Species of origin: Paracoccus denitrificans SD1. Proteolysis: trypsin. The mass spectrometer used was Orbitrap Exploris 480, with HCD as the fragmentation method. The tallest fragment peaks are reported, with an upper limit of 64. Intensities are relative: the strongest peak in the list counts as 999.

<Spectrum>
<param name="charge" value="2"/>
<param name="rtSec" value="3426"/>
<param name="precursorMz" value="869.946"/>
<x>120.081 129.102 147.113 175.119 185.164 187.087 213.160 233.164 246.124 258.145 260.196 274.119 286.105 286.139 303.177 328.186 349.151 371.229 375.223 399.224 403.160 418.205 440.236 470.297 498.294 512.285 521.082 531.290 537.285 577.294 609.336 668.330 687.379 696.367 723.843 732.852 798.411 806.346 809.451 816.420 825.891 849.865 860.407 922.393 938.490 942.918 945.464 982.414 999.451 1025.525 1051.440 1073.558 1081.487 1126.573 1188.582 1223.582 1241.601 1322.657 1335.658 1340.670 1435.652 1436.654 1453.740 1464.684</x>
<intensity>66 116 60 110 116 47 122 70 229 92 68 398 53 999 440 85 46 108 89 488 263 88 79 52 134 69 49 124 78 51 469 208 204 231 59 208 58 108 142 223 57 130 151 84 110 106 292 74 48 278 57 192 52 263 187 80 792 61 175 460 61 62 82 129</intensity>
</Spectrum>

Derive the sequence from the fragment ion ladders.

The precursor's neutral mass is 1737.877 Da, given m/z 869.946 and charge 2+.

y-ion series, C-terminus onward, starting at 19.018 (water plus a proton):
y1 147.113: +128.095 = K
y2 260.196: +113.083 = L/I
y3 375.223: +115.027 = D
y4 512.285: +137.062 = H
y5 609.336: +97.051 = P
y6 696.367: +87.031 = S
y7 809.451: +113.084 = L/I
y8 938.490: +129.039 = E
y9 1025.525: +87.035 = S
y10 1126.573: +101.048 = T
y11 1241.601: +115.028 = D
y12 1340.670: +99.069 = V
y13 1453.740: +113.070 = L/I
Gap from the last y ion to MH+: 285.14 = a gap, perhaps E + R, or V + W

For the b series, read from the N-terminus and start from a proton (1.007):
b ion 286.139: +285.132 = a gap, perhaps E + R, or V + W
b ion 399.224: +113.085 = L/I
b ion 498.294: +99.070 = V

Partial sequence: (285.132 Da)LVDTSELSPHDLK. Read L as L or I.

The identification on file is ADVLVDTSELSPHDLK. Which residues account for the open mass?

- ADV: calculated 285.132, observed 285.132
Its calculated mass is 1737.878 Da, and the precursor gives 1737.877.

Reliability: near certain
Peak labels: {"y1-H2O": 129.102, "y1": 147.113, "int(VL-CO)": 185.164, "int(VL)": 213.160, "a3": 258.145, "y2": 260.196, "b3": 286.139, "int(DVL)": 328.186, "a4": 371.229, "y3": 375.223, "b4": 399.224, "a5": 470.297, "b5": 498.294, "y4": 512.285, "y5": 609.336, "y6": 696.367, "y7": 809.451, "y8": 938.490, "y9": 1025.525, "y10": 1126.573, "y11-H2O": 1223.582, "y11": 1241.601, "y12-H2O": 1322.657, "y12": 1340.670, "y13": 1453.740}
Apparently also in the isolation window: SWEFDKEEGVLDAGR (2+), giving y1 175.119, b2 274.119, y3 303.177, b3 403.160, y4 418.205, y5 531.290, y7 687.379, y8 816.420, b7 922.393, y9 945.464, b8 1051.440, y10 1073.558, y11 1188.582, y12 1335.658